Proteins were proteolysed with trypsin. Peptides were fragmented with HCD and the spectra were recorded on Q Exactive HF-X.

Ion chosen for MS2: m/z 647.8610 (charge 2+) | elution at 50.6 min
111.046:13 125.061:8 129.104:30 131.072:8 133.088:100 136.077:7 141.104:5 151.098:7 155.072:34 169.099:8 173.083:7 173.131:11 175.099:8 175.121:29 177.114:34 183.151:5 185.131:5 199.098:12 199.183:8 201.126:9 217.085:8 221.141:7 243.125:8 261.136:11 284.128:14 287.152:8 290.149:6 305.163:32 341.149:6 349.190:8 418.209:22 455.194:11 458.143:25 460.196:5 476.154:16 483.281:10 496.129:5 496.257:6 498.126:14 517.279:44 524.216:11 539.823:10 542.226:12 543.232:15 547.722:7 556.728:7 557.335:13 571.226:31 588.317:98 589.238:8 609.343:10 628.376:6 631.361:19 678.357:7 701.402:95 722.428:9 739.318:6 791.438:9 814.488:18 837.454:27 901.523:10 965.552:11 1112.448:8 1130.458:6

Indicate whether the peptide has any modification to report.
No modifications to list.

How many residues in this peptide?
Number of residues: 11.

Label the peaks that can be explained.
175.121: y1, 837.454: y7, 965.552: y8, 609.343: y5, 483.281: y8²⁺, 539.823: y9²⁺, 722.428: y6, 217.085: b2, 287.152: b5²⁺, 136.077: Imm-Y, 496.257: y4

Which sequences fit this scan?
TDIKDILTGYR
Chance of being right: 99%
Other possibilities: none in contention

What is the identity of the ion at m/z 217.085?
Ion b2 is the peak at m/z 217.085: the first 2 residues (TD), charge 1+.

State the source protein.
Glycosyltransferase (KII88_09660, A0AB35G2V7, Leuconostoc gelidum), residues 146 to 156; it is shared, with other genes numbering 1.

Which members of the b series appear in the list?
b2 and b5.